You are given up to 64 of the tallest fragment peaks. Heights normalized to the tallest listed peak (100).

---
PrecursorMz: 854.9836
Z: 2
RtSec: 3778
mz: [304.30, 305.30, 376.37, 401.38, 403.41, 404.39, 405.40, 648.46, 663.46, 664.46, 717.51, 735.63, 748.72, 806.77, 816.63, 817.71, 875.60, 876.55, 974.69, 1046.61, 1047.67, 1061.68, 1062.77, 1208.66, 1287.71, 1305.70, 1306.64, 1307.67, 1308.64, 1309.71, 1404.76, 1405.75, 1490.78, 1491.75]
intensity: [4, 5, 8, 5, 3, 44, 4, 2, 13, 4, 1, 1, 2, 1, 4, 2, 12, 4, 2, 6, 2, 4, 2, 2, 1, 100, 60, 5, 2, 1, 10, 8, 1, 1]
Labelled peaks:
- y3, 401.38
- y5, 663.46
- y7, 875.60
- y8, 974.69
- y9, 1061.68
- y11, 1305.70
- b1, 404.39
- b3, 648.46
- b7, 1046.61
- y11-H2O, 1287.71
- b4-H2O, 717.51
- b5-H2O, 816.63
- b10-NH3, 1404.76
- a1, 376.37
- b1 iso1, 405.40
- y5 iso1, 664.46
- b5-H2O iso1, 817.71
- y7 iso1, 876.55
- b7 iso1, 1047.67
- y9 iso1, 1062.77
- y11 iso1, 1306.64
- b10-NH3 iso1, 1405.75
Call: [iTRAQ8plex]-VPFSVPDFDILR
Certainty: 99%
Calculated monoisotopic mass: 1707.9503 Da
Cleavages seen: 6 of 11
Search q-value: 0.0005
Observed mass: 1707.953 Da

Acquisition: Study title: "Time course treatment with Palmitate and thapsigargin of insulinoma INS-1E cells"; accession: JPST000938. The sample was obtained from Rattus rattus. Sample conditions: material: INS-1E insulinoma cells; strain: INS-1E. Protease for the digest: trypsin. The instrument was LTQ Orbitrap Velos, and the fragmentation method was CID. Fragment masses are of low resolution, good to about 0.5 m/z.